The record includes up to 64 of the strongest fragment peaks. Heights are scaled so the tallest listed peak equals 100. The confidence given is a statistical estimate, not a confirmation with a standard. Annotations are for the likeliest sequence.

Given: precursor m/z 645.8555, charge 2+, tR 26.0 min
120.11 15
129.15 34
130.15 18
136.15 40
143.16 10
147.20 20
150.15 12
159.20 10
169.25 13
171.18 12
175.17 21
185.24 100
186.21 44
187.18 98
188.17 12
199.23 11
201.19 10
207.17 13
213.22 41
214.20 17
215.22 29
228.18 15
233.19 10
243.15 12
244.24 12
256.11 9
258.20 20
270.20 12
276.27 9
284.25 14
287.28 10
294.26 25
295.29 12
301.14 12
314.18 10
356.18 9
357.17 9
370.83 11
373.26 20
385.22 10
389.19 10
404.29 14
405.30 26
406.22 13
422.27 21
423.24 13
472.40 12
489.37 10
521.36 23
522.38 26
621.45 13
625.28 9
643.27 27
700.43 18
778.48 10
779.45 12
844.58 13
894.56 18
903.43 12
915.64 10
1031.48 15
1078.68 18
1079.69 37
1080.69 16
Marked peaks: y1 at 147.20; y2 at 294.26; y3 at 422.27; y4 at 521.36; y7 at 778.48; y10 at 1078.68; b2 at 213.22; b3 at 270.20; y1-H2O at 129.15; y2-H2O at 276.27; y3-H2O at 404.29; y3-NH3 at 405.30; a2 at 185.24; immonium F at 120.11
Proposed sequence: VLGQDSAVVQFK
P(correct): 0.99
Modified residues: none | Explained intensity: 30% | Bond coverage: 7 of 11 | Protein's organism: Apis mellifera | Precursor neutral mass: 1289.696 Da | Order taken from the database: V1-L2, Q4-D5, S6-V8

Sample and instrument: Biological source: Apis mellifera. The sample: material: hemocytes; extract: cell-surface tryptic shaving peptides. Protein cleavage by trypsin. MS instrument: Orbitrap Exploris 240 | fragmentation: HCD. Low-resolution MS/MS; allow 0.5 m/z on fragment masses.